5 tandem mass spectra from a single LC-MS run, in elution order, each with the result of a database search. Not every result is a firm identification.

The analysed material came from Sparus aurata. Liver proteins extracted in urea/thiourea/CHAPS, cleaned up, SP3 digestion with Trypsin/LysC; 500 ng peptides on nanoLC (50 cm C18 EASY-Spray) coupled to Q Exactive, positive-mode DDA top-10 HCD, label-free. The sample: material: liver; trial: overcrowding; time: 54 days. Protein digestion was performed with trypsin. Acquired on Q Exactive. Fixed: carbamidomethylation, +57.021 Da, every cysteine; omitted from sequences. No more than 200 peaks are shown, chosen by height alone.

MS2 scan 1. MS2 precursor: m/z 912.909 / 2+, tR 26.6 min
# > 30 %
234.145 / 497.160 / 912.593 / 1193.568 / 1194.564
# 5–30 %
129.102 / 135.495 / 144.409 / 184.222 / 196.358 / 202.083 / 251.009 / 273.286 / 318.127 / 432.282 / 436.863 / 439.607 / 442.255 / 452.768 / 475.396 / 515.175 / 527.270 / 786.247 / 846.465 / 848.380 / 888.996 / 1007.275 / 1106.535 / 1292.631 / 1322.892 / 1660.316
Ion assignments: 234.145 y2 +SK | 432.282 y4 +VV | 1106.535 y10 | 1193.568 y11 +S | 1292.631 y12 +V | 848.380 y16++ | 129.102 y1-H2O | 515.175 b5-H2O | 1194.564 y11 iso1
Call: EDSNSVSTDQQDSVVSK [0.90]

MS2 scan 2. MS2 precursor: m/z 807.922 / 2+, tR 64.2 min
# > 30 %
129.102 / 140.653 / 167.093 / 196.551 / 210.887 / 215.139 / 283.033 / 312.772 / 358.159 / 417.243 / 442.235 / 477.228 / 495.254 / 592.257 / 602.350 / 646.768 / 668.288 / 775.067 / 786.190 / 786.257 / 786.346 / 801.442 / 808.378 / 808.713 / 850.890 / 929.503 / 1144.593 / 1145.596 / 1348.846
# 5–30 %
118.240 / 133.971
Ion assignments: 602.350 y6 | 801.442 y8 +AQ | 929.503 y9 +Q | 1144.593 y11 +SQ | 358.159 b3 +IED | 129.102 y1-H2O | 215.139 a2 | 1145.596 y11 iso1
Call: IEDLSQQAQLAAAEK [0.90]

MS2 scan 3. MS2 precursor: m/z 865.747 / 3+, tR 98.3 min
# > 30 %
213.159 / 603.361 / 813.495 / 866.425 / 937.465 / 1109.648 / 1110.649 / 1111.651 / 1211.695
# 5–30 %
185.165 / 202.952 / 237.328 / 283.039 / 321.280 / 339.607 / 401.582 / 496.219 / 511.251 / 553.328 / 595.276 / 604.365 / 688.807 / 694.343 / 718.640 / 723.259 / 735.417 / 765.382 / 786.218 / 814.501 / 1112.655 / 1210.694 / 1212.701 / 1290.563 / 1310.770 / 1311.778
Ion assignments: 595.276 y5 | 694.343 y6 +V | 765.382 y7 +A | 937.465 y9 +AT | 213.159 b2 +VL | 553.328 b6 | 688.807 y14-H2O++ | 185.165 a2
Call: VLVSGPVGDYDVNGGNDATAVEMTSK [0.60]

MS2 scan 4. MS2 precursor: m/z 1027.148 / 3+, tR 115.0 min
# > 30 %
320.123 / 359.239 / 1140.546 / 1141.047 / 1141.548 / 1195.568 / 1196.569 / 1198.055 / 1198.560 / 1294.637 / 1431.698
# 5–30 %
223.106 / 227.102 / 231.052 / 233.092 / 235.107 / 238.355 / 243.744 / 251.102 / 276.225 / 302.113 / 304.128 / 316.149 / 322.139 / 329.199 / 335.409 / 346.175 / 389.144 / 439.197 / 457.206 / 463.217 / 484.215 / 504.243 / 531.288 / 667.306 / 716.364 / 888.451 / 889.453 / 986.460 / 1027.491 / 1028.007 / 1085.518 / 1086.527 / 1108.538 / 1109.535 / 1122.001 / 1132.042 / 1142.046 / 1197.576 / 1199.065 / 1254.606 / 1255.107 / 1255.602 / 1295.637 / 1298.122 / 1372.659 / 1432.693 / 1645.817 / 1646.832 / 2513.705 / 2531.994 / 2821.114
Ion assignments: 359.239 y3 +ALR | 531.288 y5 +GD | 716.364 y8 +GGA | 888.451 y10 +TA | 1108.538 y12 +GY | 1195.568 y13 +S | 1294.637 y14 +V | 1431.698 y15 +H | 1645.817 y17 +TL | 1140.546 y23++ | 1198.055 y24++ +D | 1254.606 y25++ +I | 1298.122 y26++ +S | 251.102 b2 +YS | 986.460 b18++ | 1132.042 y23-NH3++ | 233.092 b2-H2O | 320.123 b3-H2O | 667.306 b6-H2O | 223.106 a2 | 227.102 PE internal | 235.107 SF internal | 304.128 SSF-H2O internal | 316.149 SID internal | 322.139 SSF internal | 463.217 FSID internal | 889.453 y10 iso1 | 1109.535 y12 iso1 | 1141.047 y23++ iso1 | 1141.548 y23++ iso2 | 1142.046 y23++ iso3 | 1196.569 y13 iso1 | 1197.576 y13 iso2 | 1198.560 y24++ iso1 | 1199.065 y24++ iso2 | 1255.107 y25++ iso1 | 1255.602 y25++ iso2 | 1295.637 y14 iso1 | 1432.693 y15 iso1 | 1646.832 y17 iso1
Call: YSSFSIDPESTGYTLHVSGYTAGGAGDALR [0.90]

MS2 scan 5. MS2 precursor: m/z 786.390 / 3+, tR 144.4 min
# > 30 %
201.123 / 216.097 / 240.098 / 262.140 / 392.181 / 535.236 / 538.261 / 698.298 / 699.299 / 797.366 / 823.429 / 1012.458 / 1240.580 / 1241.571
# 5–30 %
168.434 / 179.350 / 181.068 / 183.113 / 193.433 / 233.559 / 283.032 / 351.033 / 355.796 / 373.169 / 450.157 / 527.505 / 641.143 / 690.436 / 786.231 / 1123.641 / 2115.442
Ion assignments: 262.140 y2 +DK | 535.236 y5 +GSE | 698.298 y6 +Y | 797.366 y7 +V | 1012.458 y9 +SQ | 1240.580 y11 +DL | 373.169 y3-H2O | 240.098 b2-H2O | 538.261 b5-H2O | 823.429 b8-H2O | 183.113 LS-H2O internal | 201.123 LS internal | 216.097 SQ internal | 392.181 YLD internal | 699.299 y6 iso1
Call: EQINALTAYLDLSQVYGSEDK [0.90]